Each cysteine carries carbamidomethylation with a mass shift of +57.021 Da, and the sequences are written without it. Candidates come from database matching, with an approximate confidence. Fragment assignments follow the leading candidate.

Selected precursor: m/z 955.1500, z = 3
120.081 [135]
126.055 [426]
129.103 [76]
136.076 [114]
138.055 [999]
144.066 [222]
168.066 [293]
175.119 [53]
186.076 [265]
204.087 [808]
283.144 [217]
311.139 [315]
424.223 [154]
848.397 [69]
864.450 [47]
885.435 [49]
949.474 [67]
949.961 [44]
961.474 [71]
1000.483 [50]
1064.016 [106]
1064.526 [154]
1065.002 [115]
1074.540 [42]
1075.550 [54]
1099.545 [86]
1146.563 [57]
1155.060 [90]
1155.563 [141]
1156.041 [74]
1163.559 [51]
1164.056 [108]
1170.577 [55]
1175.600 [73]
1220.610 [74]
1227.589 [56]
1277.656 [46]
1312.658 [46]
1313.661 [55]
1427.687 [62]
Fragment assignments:
  175.119 y1+
  848.397 y7+
  961.474 y8+
  1074.540 y9+
  1175.600 y10+
  1312.658 y11+
  1427.687 y12+
  949.474 y16++
  1064.016 y18++
  1099.545 y19++
  1163.559 y20++
  311.139 b2+
  424.223 b3+
  1155.060 y20-NH3++
  283.144 a2+
  120.081 imm. F
  136.076 imm. Y
  1064.526 y18++ iso1
  1075.550 y9+ iso1
  1155.563 y20-NH3++ iso1
  1164.056 y20++ iso1
  1313.661 y11+ iso1
Peptide call: YFLLQATQVNAWDHTLIENGEMIR via the M+1 peak
Assignment confidence: 90%
Other candidates: none
Formula: C129H196N34O38S
Backbone bonds with an ion: 13 of 23
Residues whose order the peaks leave open: Y1-F2, T7-Q8, V9-W12, E18-I23

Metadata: The analysed material came from Homo sapiens. Protein cleavage by trypsin. Fragmentation technique: HCD.